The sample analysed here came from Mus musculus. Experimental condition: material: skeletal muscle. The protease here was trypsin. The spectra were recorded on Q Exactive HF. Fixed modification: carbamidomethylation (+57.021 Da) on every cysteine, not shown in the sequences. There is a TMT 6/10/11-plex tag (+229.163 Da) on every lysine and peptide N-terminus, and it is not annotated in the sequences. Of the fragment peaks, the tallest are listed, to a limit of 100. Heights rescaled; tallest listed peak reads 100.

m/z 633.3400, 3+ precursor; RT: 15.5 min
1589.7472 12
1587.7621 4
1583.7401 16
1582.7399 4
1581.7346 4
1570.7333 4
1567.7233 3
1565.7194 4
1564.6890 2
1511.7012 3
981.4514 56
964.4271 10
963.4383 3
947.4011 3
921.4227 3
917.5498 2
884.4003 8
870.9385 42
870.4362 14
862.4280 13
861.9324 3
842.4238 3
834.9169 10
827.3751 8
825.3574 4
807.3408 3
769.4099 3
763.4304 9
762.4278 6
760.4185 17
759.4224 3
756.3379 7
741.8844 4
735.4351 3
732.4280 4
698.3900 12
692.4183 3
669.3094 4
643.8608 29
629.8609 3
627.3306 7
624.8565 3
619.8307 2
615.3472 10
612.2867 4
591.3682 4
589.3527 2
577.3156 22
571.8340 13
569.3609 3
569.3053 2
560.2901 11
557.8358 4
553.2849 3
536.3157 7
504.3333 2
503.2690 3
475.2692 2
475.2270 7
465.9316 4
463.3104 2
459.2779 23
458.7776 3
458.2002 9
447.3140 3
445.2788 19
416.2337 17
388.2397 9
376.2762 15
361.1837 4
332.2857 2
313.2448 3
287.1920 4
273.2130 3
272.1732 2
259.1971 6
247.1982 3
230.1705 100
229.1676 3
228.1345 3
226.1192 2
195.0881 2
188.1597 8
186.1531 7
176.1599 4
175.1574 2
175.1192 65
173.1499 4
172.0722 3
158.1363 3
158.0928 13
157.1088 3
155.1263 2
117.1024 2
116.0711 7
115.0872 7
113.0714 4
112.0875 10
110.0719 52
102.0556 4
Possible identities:
* GESGKPGASGHNGER (confidence 99%)
Modifications: only the fixed ones | Chemical formula: C72[13C]8H130N24[15N]2O27 | Calculated mass: 1896.9808 Da | Cleavages seen: 13 of 14 | Protein's organism: Mus musculus | Neutral mass: 1896.998 Da
Fragment assignments:
ion	m/z
intact tag	230.1705
y(1)	175.1192
y(10)	981.4514
imm(H)	110.0719
b(10)^2+	643.8608
b(5)^2+	459.2779
b(2)	416.2337
b(8)^2+	571.8340
y(1)-NH3	158.0928
b(4)	560.2901
y(10)-NH3	964.4271
imm(R-NH3)	112.0875
b(9)^2+	615.3472
y(4)-NH3	458.2002
a(2)	388.2397
y(9)	884.4003
y(8)	827.3751
y(7)	756.3379
y(4)	475.2270
parent-H2O^3+	627.3306
b(7)^2+	536.3157
a(1)	259.1971
y(13)^2+	741.8844
y(3)	361.1837
y(6)	669.3094
b(1)	287.1920
imm(E)	102.0556
y(5)	612.2867
b(12)^2+	769.4099
int. NG	172.0722
b(3)	503.2690
y(1)-H2O	157.1088
y(10)-H2O	963.4383
int. GKPG	569.3609
int. GH	195.0881
int. PGA	226.1192
b(5)	917.5498
a(3)	475.2692